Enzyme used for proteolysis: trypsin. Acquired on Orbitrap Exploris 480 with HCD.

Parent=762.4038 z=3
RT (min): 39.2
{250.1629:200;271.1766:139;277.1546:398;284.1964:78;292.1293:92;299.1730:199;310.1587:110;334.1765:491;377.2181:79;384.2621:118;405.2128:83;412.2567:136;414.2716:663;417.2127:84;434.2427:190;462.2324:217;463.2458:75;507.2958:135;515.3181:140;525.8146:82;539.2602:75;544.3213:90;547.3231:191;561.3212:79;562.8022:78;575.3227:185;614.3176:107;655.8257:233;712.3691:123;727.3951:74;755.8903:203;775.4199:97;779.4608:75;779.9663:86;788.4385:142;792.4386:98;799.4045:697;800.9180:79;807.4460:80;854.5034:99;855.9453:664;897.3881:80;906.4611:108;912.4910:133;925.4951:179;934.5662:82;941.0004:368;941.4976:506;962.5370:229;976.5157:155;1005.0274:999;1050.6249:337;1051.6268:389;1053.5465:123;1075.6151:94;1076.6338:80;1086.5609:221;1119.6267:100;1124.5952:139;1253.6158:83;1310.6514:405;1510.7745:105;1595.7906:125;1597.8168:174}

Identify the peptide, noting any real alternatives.
IYGAGLLSSIGEAQHC(+57.02)LTPAVK
Confidence: 99%

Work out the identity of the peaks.
277.1546: b2 | 284.1964: int GLL | 292.1293: int YGA | 299.1730: int GAGL | 334.1765: b3 | 377.2181: a4 | 405.2128: b4 | 414.2716: y4 | 434.2427: a5 | 462.2324: b5 | 463.2458: y8(2+) | 515.3181: y5 | 547.3231: a6 | 562.8022: y10(2+) | 575.3227: b6 | 655.8257: y12(2+) | 712.3691: y13(2+) | 755.8903: y14(2+) | 775.4199: b8 | 788.4385: y7 | 799.4045: y15(2+) | 855.9453: y16(2+) | 912.4910: y17(2+) | 925.4951: y8 | 941.0004: y18(2+) | 941.4976: y18(2+) isotope | 976.5157: y19(2+) | 1005.0274: y20(2+) | 1053.5465: y9 | 1086.5609: y21(2+) | 1124.5952: y10 | 1253.6158: y11 | 1310.6514: y12 | 1510.7745: y14 | 1597.8168: y15

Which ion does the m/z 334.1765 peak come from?
m/z 334.1765 represents b3, namely the first 3 residues (IYG), charge 1+.

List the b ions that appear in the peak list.
b2, b3, b4, b5, b6 and b8.

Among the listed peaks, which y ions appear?
y4, y5, y7, y8, y9, y10, y11, y12, y13, y14, y15, y16, y17, y18, y19, y20 and y21.